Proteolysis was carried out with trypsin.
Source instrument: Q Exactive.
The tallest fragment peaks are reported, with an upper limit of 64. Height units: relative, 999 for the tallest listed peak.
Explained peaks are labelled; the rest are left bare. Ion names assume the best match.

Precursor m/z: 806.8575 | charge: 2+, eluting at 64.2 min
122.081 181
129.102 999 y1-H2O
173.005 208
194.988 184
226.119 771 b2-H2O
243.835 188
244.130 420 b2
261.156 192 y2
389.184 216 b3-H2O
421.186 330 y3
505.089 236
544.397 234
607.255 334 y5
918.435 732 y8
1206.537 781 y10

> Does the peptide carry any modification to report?
Yes, it bears carbamidomethylation on C4 and carbamidomethylation on C11.

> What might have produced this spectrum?
DKYC(+57.02)QLPTGEC(+57.02)NK, high